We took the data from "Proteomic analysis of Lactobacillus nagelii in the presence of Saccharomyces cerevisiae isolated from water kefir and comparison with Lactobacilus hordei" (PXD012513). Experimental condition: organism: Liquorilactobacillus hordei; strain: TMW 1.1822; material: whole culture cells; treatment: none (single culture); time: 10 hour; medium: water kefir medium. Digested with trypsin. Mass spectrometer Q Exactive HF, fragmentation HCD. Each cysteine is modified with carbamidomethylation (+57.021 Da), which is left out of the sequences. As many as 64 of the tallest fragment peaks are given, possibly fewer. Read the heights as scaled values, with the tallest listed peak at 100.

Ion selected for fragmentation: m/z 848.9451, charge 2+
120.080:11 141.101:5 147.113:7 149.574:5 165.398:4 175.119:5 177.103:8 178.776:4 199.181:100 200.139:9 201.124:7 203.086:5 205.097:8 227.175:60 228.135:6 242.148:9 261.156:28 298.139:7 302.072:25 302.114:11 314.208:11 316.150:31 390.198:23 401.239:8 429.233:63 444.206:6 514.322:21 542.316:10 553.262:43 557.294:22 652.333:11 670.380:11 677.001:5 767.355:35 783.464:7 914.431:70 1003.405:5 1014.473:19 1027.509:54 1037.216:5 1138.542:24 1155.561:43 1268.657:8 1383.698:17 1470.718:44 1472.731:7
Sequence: ILSDIQLFDVYEGGK, near certain
Formula: C78H121N17O25
Calculated monoisotopic mass: 1695.8720 Da
Precursor mass error: +2.2 ppm
Cleavages seen: 12 of 14
Source protein: Phenylalanine--tRNA ligase beta subunit (pheT, A0A3Q8C9C8)
Protein's organism: Liquorilactobacillus hordei
Matched peaks: y1 (147.113) | y3 (261.156) | y4 (390.198) | y5 (553.262) | y6 (652.333) | y7 (767.355) | y8 (914.431) | y9 (1027.509) | y10 (1155.561) | y11 (1268.657) | y12 (1383.698) | y13 (1470.718) | b2 (227.175) | b3 (314.208) | b4 (429.233) | b5 (542.316) | b6 (670.380) | b7 (783.464) | y10-NH3 (1138.542) | a2 (199.181) | a4 (401.239) | a5 (514.322) | int(LS) (201.124) | int(IQ) (242.148) | int(LSD-H2O) (298.139) | int(LSD) (316.150) | int(SDIQ) (444.206) | immonium F (120.080)